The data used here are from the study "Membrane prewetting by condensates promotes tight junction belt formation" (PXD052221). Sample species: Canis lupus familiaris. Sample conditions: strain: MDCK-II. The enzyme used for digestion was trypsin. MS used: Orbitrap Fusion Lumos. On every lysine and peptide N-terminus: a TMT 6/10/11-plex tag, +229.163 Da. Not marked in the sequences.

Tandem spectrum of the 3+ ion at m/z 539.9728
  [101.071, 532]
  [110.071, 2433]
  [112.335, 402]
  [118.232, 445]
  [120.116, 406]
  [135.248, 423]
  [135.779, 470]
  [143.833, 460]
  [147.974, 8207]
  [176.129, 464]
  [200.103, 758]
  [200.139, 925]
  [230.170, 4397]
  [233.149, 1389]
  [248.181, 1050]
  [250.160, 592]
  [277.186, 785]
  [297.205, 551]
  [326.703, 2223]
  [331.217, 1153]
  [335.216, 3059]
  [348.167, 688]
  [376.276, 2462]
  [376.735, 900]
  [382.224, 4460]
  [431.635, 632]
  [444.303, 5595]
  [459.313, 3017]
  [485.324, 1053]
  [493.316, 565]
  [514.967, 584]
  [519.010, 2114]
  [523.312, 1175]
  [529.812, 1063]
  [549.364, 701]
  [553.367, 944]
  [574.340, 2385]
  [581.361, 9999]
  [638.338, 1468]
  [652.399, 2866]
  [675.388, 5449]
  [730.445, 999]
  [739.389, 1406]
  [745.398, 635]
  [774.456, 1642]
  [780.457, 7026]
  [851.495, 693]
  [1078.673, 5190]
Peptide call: TLHAQVTDM[+15.9949]K
Match confidence: confident, 99%
Chemical formula: C64[13C]8H122N16[15N]2O21S
Calculated mass: 1616.8962 Da
Error: +0.2 ppm
Share of listed intensity explained: 59%
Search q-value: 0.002
Source protein: Myosin-9 (MYH9, Q258K2)
Position in protein: 1361-1370
Precursor neutral mass: 1616.897 Da
Cleavage: one end was not made by the enzyme
Residues whose order the peaks leave open: none
Ion assignments: 101.071 [Q immonium], 110.071 [H immonium], 200.103 [int AQ], 230.170 [cleaved tag], 326.703 [b4^2], 331.217 [b1], 376.276 [y1], 444.303 [b2], 459.313 [y2-CH4SO], 523.312 [y2], 553.367 [a3], 574.340 [y3-CH4SO], 581.361 [b3], 638.338 [y3], 652.399 [b4], 675.388 [y4-CH4SO], 739.389 [y4], 774.456 [y5-CH4SO], 780.457 [b5]